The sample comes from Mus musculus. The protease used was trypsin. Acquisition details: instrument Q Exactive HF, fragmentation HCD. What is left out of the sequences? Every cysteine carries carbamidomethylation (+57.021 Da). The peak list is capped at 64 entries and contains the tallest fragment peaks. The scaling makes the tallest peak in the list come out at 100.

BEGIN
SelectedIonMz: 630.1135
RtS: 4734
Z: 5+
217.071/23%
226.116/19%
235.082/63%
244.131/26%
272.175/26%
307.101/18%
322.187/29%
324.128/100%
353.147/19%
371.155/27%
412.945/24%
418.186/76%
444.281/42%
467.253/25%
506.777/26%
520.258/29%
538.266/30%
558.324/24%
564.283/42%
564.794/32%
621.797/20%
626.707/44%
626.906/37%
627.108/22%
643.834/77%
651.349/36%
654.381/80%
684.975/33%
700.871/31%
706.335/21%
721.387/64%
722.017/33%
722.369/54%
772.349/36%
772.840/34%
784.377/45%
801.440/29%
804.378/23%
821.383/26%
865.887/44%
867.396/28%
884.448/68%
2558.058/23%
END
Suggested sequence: QPSGKGLEWLAHIWWDDDKYYNP[Oxidation]ALK, probability 0.40
Neutral mass: 3145.531 Da
Identified fragments: b2 226.12, int. LAH 322.19, b4-NH3 353.15, y4 444.28, y8^2 506.78, b6-NH3 538.27, y5 558.32, y9^2 564.28, y10^2 621.80, precursor-NH3^5 626.71, precursor-NH3^5+i 626.91, precursor-NH3^5+2i 627.11, b12-H2O^2 643.83, b7-NH3 651.35, b13-NH3^2 700.87, y6 721.39, y17^3 722.02, y12^2 772.35, y7 884.45